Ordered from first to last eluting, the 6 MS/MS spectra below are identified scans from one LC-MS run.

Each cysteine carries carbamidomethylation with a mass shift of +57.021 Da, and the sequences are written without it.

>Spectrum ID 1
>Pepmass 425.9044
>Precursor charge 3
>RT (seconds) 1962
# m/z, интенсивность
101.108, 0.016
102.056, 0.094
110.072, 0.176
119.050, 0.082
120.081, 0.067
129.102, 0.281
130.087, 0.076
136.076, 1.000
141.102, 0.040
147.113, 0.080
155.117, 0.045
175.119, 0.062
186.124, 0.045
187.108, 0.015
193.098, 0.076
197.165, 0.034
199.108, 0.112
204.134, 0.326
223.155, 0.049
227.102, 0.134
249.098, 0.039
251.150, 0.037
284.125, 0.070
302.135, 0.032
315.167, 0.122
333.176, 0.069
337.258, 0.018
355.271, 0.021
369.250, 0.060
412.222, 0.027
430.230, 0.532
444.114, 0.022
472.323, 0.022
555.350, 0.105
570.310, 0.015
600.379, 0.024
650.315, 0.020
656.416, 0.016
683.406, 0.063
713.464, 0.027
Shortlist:
1) KLLAEAGYPEGK | 99%
Assigned peaks: 101.108 a1, 102.056 E immonium, 129.102 y1-H2O, 130.087 y1-NH3, 136.076 Y immonium, 147.113 y1, 186.124 y2-H2O, 187.108 y2-NH3, 199.108 int(PE-CO), 204.134 y2, 227.102 int(PE), 284.125 int(PEG), 315.167 y3-H2O, 333.176 y3, 337.258 b3-H2O, 355.271 b3, 412.222 y4-H2O, 430.230 y4, 555.350 b5, 650.315 y6, 683.406 b7

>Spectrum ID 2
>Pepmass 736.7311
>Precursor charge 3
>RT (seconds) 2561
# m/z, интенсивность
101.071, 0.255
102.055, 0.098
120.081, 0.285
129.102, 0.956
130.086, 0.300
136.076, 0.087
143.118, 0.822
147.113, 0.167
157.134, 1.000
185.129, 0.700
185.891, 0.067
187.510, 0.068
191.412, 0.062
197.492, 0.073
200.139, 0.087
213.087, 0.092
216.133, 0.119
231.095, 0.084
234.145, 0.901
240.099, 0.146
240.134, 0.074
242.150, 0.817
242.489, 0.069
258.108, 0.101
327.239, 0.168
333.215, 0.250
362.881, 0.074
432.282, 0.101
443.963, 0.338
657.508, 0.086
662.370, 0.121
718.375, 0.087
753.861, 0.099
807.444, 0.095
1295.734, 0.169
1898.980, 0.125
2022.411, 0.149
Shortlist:
1) LAGIQEETAKKFTETEVVSK | 90%
Assigned peaks: 101.071 Q immonium, 102.055 E immonium, 120.081 F immonium, 129.102 y1-H2O, 130.086 y1-NH3, 147.113 y1, 157.134 a2, 185.129 b2, 200.139 int(AK), 213.087 int(ET-H2O), 216.133 y2-H2O, 231.095 int(ET), 234.145 y2, 240.099 int(QE-H2O), 242.150 b3, 258.108 int(QE), 333.215 y3, 432.282 y4, 662.370 y6, 1295.734 y11

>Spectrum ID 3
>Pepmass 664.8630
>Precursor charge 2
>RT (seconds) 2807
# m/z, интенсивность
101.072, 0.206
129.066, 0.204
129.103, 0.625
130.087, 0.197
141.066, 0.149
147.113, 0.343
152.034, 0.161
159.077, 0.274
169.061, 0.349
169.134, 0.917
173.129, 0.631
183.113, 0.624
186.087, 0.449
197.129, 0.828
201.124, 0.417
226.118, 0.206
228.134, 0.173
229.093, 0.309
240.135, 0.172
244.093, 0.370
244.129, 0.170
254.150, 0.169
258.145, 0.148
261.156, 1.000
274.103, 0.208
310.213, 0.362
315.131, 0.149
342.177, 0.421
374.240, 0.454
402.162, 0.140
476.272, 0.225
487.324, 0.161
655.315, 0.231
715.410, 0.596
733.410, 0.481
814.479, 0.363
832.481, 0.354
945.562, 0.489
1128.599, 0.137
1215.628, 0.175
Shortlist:
1) ISADQVNNILNK | 99%
Assigned peaks: 101.072 Q immonium, 129.103 y1-H2O, 130.087 y1-NH3, 147.113 y1, 173.129 a2, 183.113 b2-H2O, 201.124 b2, 244.129 y2-NH3, 254.150 b3-H2O, 261.156 y2, 274.103 int(SAD), 315.131 int(ADQ), 342.177 int(QVN), 374.240 y3, 402.162 int(SADQ), 487.324 y4, 715.410 y6, 814.479 y7, 1128.599 y10, 1215.628 y11
Probable co-eluting peptide: GQPVLVGTVSIEK (2+, m/z 663.89): 186.087 b2, 476.272 y4, 733.410 y7, 832.481 y8, 945.562 y9

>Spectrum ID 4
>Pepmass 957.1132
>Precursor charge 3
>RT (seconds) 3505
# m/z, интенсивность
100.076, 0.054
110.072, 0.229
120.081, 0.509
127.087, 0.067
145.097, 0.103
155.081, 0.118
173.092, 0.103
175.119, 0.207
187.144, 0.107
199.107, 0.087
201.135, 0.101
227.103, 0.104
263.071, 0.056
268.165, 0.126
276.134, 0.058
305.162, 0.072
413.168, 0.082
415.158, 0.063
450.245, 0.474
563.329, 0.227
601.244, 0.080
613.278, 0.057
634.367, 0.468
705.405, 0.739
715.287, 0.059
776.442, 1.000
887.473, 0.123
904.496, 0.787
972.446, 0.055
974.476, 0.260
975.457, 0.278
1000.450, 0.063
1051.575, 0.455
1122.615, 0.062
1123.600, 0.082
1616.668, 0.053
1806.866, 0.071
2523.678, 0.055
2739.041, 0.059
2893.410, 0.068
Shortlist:
1) ATINDGQYHPVDSSDM[Oxidation]AFQAAAIGAFR | 90%
Assigned peaks: 110.072 H immonium, 120.081 F immonium, 145.097 a2, 155.081 b2-H2O, 173.092 b2, 175.119 y1, 263.071 int(DM[Oxidation]), 268.165 b3-H2O, 276.134 int(FQ), 305.162 y2-NH3, 415.158 int(NDGQ), 450.245 y4, 563.329 y5, 601.244 int(PVDSSD), 634.367 y6, 705.405 y7, 776.442 y8, 887.473 y9-NH3, 904.496 y9, 1000.450 b9, 1051.575 y10, 1122.615 y11

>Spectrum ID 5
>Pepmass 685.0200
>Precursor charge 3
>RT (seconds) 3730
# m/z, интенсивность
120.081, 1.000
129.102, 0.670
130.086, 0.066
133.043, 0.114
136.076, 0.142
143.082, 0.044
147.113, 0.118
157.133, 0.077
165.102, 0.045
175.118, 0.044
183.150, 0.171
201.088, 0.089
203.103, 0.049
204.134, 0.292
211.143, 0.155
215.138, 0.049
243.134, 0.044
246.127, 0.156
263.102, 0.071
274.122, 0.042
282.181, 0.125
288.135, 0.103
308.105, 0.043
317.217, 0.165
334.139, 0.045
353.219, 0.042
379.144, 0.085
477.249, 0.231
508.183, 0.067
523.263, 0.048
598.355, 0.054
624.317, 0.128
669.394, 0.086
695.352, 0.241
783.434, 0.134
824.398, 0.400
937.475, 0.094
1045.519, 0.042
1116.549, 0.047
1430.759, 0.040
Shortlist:
1) STKPIAANFDAIEAFCIGK | 99%
Assigned peaks: 120.081 F immonium, 129.102 y1-H2O, 130.086 y1-NH3, 133.043 C(cam) immonium, 143.082 int(AA), 147.113 y1, 183.150 int(PI-CO), 201.088 int(EA), 204.134 y2, 211.143 int(PI), 215.138 int(IE-CO), 243.134 int(IE), 246.127 int(CI-CO), 263.102 int(FD), 274.122 int(CI), 282.181 int(PIA), 308.105 int(FC), 317.217 y3, 334.139 int(FDA), 353.219 int(PIAA), 379.144 int(AFC), 477.249 y4, 508.183 int(EAFC), 523.263 b10++, 598.355 b6, 624.317 y5, 669.394 b7, 695.352 y6, 783.434 b8, 824.398 y7, 937.475 y8, 1045.519 b10, 1116.549 b11

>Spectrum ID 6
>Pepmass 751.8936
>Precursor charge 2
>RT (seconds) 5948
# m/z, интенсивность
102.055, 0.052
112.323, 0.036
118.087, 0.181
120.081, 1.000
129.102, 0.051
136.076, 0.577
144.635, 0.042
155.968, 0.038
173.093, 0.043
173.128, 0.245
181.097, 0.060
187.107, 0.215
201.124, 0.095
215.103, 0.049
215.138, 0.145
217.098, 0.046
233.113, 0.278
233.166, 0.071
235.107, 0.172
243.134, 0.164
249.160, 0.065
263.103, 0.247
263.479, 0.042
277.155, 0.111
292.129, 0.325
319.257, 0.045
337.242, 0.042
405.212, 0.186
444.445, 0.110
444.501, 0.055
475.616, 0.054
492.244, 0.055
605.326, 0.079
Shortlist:
1) SIYQLYIEIFDV | 90%
Assigned peaks: 102.055 E immonium, 118.087 y1, 120.081 F immonium, 136.076 Y immonium, 173.128 a2, 201.124 b2, 215.103 y2-H2O, 215.138 int(IE-CO), 233.113 y2, 235.107 int(FD-CO), 243.134 int(IE), 249.160 int(IY-CO), 263.103 int(FD), 277.155 int(IY), 292.129 int(YQ), 405.212 int(IYQ), 492.244 b4, 605.326 b5

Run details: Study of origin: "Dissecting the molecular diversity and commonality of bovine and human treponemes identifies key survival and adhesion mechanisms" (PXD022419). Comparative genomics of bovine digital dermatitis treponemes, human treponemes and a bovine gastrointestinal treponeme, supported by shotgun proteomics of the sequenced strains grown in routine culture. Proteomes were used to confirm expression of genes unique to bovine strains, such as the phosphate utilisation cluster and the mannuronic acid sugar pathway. Recorded for this sample: material: cell pellet. The digest was prepared with trypsin. Which instrument? Q Exactive.